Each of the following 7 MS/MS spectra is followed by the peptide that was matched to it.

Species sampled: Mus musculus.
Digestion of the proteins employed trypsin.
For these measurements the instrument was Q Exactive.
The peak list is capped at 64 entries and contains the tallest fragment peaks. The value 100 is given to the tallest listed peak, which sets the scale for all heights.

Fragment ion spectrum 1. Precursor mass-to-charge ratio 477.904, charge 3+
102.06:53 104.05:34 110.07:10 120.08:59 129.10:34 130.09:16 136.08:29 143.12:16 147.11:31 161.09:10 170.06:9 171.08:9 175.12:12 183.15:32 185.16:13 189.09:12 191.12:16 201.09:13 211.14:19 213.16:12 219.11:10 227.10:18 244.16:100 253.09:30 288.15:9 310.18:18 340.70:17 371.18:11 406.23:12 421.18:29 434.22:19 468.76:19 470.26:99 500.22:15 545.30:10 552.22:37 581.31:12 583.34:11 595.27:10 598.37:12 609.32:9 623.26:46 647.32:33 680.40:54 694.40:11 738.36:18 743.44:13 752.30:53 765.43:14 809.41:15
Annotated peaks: 244.16 y2 | 470.26 y4 | 680.40 y6 | 102.06 E immonium | 752.30 b7 | 623.26 b6 | 552.22 b5 | 104.05 M immonium | 129.10 y1-H2O | 183.15 PL-CO internal | 147.11 y1 | 253.09 b2 | 421.18 b4 | 211.14 PL internal | 227.10 EP internal | 340.70 y6 2+ | 130.09 y1-NH3 | 500.22 PAMAE internal | 201.09 AE internal | 371.18 PAMA internal | 583.34 y5 | 110.07 H immonium | 595.27 a6
Candidate: DHPAMAEPLPEPK, 0.99

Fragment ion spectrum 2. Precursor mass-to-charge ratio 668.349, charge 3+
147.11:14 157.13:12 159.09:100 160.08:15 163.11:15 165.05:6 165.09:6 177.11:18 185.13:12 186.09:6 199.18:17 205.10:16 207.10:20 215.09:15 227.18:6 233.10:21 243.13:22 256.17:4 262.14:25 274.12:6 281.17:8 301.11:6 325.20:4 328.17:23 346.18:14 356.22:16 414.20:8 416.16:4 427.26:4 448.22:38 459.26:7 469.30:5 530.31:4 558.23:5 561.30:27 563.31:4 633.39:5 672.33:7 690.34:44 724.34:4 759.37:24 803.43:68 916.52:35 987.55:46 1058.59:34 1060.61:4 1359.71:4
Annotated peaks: 159.09 W immonium | 803.43 y6 | 987.55 y8 | 690.34 y5 | 448.22 y3 | 916.52 y7 | 1058.59 y9 | 561.30 y4 | 262.14 y2 | 759.37 b7 | 328.17 b3-H2O | 243.13 LE internal | 233.10 b2 | 199.18 IL-CO internal | 205.10 a2 | 356.22 LLE internal | 215.09 b2-H2O | 147.11 y1 | 346.18 b3 | 157.13 LA-CO internal | 185.13 LA internal | 414.20 LAND internal | 459.26 b4 | 672.33 y5-H2O | 186.09 AN internal | 227.18 IL internal | 301.11 AND internal | 256.17 AAL internal | 416.16 NDW internal | 427.26 ALLE internal | 530.31 b5
Candidate: MTILANDWAALLELWDK, 0.99

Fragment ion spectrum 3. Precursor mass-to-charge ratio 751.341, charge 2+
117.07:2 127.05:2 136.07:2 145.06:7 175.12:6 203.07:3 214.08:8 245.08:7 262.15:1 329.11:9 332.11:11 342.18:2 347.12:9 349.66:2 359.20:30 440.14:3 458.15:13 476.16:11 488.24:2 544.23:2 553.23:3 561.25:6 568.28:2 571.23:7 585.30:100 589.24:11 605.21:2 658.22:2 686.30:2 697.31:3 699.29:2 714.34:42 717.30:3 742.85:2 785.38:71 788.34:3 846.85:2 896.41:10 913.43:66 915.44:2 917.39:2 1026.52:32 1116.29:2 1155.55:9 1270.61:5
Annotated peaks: 585.30 y5 | 785.38 y7 | 913.43 y8 | 714.34 y6 | 1026.52 y9 | 359.20 y3 | 458.15 b5-H2O | 332.11 SDE internal | 476.16 b5 | 589.24 b6 | 896.41 y8-NH3 | 329.11 b4-H2O | 347.12 b4 | 214.08 b3-H2O | 145.06 b2 | 245.08 DE internal | 571.23 b6-H2O | 175.12 y1 | 561.25 a6 | 203.07 SD internal | 697.31 y6-NH3 | 717.30 b7 | 788.34 b8 | 117.07 a2 | 127.05 b2-H2O | 342.18 y3-NH3 | 488.24 y4 | 699.29 b7-H2O | 917.39 b9 | 262.15 y2
Candidate: GSSDELQAEPEPSR, 0.99

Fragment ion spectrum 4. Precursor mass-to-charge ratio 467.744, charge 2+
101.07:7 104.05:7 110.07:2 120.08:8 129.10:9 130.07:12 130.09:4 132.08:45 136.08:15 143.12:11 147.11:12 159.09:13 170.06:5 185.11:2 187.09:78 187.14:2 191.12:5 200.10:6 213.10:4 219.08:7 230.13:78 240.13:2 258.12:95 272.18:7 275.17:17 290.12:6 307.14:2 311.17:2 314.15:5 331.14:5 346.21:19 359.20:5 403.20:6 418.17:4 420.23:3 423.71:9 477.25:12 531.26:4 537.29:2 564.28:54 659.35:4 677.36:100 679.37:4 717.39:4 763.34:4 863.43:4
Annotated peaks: 677.36 y6 | 258.12 b2 | 230.13 a2 | 564.28 y5 | 346.21 y3 | 275.17 y2 | 159.09 W immonium | 147.11 y1 | 477.25 y4 | 129.10 y1-H2O | 423.71 y7-NH3 2+ | 101.07 Q immonium | 104.05 M immonium | 219.08 SM internal | 200.10 AQ internal | 290.12 SMA internal | 403.20 LSMA internal | 331.14 MAQ internal | 130.09 y1-NH3 | 418.17 SMAQ internal | 659.35 y6-H2O | 863.43 y7
Candidate: AWLSMAQK, 0.99

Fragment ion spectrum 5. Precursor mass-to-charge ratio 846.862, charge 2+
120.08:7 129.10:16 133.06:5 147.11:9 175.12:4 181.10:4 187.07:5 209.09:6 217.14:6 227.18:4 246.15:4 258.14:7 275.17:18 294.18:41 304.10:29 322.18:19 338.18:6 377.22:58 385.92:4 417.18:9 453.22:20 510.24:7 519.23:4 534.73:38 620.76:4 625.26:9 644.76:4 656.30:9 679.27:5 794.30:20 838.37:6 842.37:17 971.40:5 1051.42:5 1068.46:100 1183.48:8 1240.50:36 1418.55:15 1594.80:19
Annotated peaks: 1068.46 y9 | 294.18 a3 | 534.73 y9 2+ | 1240.50 y11 | 304.10 MGD internal | 453.22 b4 | 322.18 b3 | 275.17 y2 | 842.37 y7 | 129.10 y1-H2O | 1418.55 b13 | 147.11 y1 | 417.18 LMGD internal | 625.26 b6 | 656.30 y5 | 1183.48 y10 | 258.14 y2-NH3 | 510.24 b5 | 209.09 b2 | 187.07 EG internal | 679.27 PEGEHE internal | 971.40 y8 | 1051.42 y9-NH3 | 181.10 a2 | 519.23 y4 | 620.76 y11 2+
Candidate: [Gln->pyro-Glu]-QPLMGDPEGEHEDQK, 0.99

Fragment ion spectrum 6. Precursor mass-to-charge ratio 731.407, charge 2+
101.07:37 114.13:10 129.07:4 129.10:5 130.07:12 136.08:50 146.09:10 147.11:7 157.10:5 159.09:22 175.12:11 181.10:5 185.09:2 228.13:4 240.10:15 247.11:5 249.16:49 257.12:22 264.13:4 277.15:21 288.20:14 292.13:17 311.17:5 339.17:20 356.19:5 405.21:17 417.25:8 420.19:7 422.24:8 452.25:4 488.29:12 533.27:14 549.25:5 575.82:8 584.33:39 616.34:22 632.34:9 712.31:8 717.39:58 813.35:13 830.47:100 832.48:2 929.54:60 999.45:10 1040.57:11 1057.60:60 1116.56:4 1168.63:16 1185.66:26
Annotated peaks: 830.47 y7 | 929.54 y8 | 1057.60 y9 | 717.39 y6 | 136.08 Y immonium | 249.16 a2 | 584.33 y10-H2O 2+ | 101.07 Q immonium | 1185.66 y10 | 257.12 QQ internal | 616.34 y5 | 277.15 b2 | 292.13 YQ internal | 405.21 b3 | 1168.63 y10-NH3 | 288.20 y2 | 533.27 b4 | 488.29 y4 | 175.12 y1 | 1040.57 y9-NH3 | 632.34 b5 | 417.25 y3 | 420.19 YQQ internal | 356.19 QQV internal | 228.13 QV internal | 264.13 YQ-CO internal
Candidate: LYQQVLTQAELR, 0.99

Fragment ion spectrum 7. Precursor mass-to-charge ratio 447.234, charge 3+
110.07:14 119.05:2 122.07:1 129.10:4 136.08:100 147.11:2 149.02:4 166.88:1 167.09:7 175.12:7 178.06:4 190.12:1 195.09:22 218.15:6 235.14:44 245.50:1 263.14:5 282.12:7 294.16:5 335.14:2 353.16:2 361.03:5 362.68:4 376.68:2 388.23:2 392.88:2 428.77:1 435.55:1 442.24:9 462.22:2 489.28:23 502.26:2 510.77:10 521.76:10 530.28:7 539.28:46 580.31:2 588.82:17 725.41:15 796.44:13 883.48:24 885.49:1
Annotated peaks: 136.08 Y immonium | 539.28 y10 2+ | 235.14 a2 | 883.48 y8 | 489.28 y4 | 195.09 GH internal | 588.82 y11 2+ | 725.41 y6 | 110.07 H immonium | 796.44 y7 | 510.77 y9 2+ | 442.24 y8 2+ | 167.09 GH-CO internal | 175.12 y1 | 282.12 GHS internal | 530.28 y10-H2O 2+ | 263.14 b2 | 294.16 VGH internal | 353.16 GHSA internal | 376.68 b7 2+ | 388.23 y3 | 392.88 y11 3+ | 502.26 y9-NH3 2+ | 580.31 y11-NH3 2+
Candidate: YVGHSAHVTNVR, 0.99